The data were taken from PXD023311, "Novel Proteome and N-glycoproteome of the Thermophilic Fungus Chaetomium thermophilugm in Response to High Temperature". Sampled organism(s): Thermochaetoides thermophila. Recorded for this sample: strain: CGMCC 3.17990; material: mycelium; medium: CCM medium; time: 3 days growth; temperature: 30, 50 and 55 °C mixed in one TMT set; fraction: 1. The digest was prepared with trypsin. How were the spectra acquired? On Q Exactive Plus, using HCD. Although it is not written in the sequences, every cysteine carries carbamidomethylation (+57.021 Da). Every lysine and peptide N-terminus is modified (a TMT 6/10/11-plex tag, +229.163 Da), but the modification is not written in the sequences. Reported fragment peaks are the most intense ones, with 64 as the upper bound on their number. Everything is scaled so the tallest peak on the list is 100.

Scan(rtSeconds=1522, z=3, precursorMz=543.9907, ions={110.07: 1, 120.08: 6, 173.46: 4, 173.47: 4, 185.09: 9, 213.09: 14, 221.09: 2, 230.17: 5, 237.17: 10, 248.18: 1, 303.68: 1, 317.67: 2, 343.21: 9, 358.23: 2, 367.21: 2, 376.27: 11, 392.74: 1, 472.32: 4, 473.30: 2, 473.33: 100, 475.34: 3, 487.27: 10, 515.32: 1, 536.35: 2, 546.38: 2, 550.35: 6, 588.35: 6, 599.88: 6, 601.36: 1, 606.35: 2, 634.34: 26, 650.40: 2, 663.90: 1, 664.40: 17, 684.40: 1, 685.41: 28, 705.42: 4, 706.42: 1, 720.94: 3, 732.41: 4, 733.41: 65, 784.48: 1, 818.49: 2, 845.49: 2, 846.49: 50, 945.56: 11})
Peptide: QEFVIVPDPK
Assignment confidence: 0.99
Molecular formula: C71[13C]8H126N14[15N]2O20
Monoisotopic mass: 1628.9543 Da
Backbone bonds with an ion: 9 of 9
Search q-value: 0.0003
Precursor neutral mass: 1628.950 Da
Residues the ladder does not order: none
Fragment annotation: imm F 120.08; internal PD-CO 185.09; internal PD 213.09; whole tag 230.17; y2 2+ 237.17; y4 2+ 343.21; b1 358.23; y1 376.27; y5 2+ 392.74; y2 473.33; b2 487.27; y3 588.35; a3 606.35; b3 634.34; y4 685.41; b4 733.41; y5 784.48; a5 818.49; b5 846.49; b6 945.56